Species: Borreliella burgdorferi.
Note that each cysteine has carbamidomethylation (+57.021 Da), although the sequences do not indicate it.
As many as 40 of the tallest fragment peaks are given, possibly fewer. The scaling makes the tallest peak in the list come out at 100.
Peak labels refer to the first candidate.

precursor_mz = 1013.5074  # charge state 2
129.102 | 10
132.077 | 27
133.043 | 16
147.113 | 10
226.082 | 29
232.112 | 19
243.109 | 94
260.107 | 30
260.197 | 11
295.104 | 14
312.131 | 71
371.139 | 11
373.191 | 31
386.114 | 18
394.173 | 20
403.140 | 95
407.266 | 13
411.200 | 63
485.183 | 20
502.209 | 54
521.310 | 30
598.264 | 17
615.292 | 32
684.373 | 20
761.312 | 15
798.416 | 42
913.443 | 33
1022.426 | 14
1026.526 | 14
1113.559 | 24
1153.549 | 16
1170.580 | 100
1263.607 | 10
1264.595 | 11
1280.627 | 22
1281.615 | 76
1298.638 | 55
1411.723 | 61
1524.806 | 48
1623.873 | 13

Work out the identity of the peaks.
147.113 = y1 +K; 260.197 = y2 +L; 407.266 = y3 +F; 521.310 = y4 +N; 684.373 = y5 +Y; 798.416 = y6 +N; 1026.526 = y8 +ID; 1170.580 = y10 +GS; 1298.638 = y11 +Q; 1411.723 = y12 +I; 1524.806 = y13 +L; 1623.873 = y14 +V; 243.109 = b2 +NQ; 403.140 = b3 +C; 502.209 = b4 +V; 615.292 = b5 +L; 129.102 = y1-H2O; 1153.549 = y10-NH3; 1280.627 = y11-H2O; 1281.615 = y11-NH3; 226.082 = b2-NH3; 386.114 = b3-NH3; 485.183 = b4-NH3; 598.264 = b5-NH3; 232.112 = CV-CO internal; 260.107 = CV internal; 373.191 = CVL internal; 133.043 = Imm-C(cam)

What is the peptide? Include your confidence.
1) NQCVLIQGSIDNYNFLK, probability 0.99

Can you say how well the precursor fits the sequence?
Calculation gives m/z 1013.5068, hence an error of +0.6 ppm.

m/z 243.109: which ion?
The ion observed at m/z 243.109 is b2. It represents the first 2 residues (NQ), charge 1+.

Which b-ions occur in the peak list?
b2, b3, b4 and b5.

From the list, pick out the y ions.
y1, y2, y3, y4, y5, y6, y8, y10, y11, y12, y13 and y14.